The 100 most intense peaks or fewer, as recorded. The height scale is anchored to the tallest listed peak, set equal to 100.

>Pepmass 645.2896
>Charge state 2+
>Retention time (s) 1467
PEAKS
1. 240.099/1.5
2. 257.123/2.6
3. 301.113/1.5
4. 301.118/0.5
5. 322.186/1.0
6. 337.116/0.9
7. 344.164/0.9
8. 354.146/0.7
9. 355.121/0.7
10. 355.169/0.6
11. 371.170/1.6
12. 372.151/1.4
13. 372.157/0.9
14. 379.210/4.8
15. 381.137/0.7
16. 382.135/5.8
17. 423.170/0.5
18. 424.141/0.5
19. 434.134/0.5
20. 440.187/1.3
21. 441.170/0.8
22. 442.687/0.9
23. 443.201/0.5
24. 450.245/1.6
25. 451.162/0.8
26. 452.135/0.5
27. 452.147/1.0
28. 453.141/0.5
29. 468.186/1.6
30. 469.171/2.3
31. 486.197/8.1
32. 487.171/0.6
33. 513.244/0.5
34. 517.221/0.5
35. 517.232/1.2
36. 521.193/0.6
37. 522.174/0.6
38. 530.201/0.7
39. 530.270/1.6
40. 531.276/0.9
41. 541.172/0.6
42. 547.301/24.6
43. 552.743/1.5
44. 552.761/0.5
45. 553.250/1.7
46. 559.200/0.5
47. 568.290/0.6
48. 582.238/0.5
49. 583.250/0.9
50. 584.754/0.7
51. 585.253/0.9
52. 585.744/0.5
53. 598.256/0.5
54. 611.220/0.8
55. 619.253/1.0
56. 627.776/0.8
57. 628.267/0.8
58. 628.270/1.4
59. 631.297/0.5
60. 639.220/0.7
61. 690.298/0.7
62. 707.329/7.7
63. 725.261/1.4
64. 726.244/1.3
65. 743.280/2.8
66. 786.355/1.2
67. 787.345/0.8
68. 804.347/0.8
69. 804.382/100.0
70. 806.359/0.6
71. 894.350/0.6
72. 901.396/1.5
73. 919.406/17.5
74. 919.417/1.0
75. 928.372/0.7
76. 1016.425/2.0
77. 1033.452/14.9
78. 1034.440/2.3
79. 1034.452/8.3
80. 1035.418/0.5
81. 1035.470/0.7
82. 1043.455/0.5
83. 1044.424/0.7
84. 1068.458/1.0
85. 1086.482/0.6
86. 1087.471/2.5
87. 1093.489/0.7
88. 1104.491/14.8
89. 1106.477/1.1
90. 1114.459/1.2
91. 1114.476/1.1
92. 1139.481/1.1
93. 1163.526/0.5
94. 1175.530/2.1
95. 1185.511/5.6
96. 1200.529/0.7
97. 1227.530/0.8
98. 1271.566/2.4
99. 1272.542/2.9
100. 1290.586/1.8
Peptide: NAANDPC[Carbamidomethyl]PAGFR
Match confidence: high
PTMs: carbamidomethylation on C7
Chemical formula: C53H80N18O18S
Calculated monoisotopic mass: 1288.5619 Da
Precursor error: +2.2 ppm
Intensity explained: 79%
Bond coverage: 10 of 11
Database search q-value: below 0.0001
Residues whose order the peaks leave open: F11-R12
Identified fragments:
m/z 240.099: b3-NH3
m/z 257.123: b3
m/z 301.113: AND internal
m/z 322.186: y2
m/z 354.146: b4-NH3
m/z 371.170: b4
m/z 372.151: AAND internal
m/z 379.210: y3
m/z 450.245: y4
m/z 468.186: b5-H2O
m/z 469.171: b5-NH3
m/z 486.197: b5
m/z 517.232: y9++
m/z 530.270: y5-NH3
m/z 531.276: y5-NH3 13C
m/z 547.301: y5
m/z 552.743: y10++
m/z 553.250: y10++ 13C
m/z 583.250: b6
m/z 690.298: y6-NH3
m/z 707.329: y6
m/z 725.261: b7-H2O
m/z 726.244: b7-NH3
m/z 743.280: b7
m/z 787.345: y7-NH3
m/z 804.382: y7
m/z 894.350: b9-NH3
m/z 901.396: y8-H2O
m/z 919.406: y8
m/z 1016.425: y9-NH3
m/z 1033.452: y9
m/z 1034.452: y9 13C
m/z 1086.482: y10-H2O
m/z 1087.471: y10-NH3
m/z 1104.491: y10
m/z 1175.530: y11

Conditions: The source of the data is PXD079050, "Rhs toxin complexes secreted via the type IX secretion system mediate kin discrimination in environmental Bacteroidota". Species sampled: Chryseobacterium nematophagum. Proteins were cut into peptides with trypsin. The experiment used timsTOF HT as its mass spectrometer.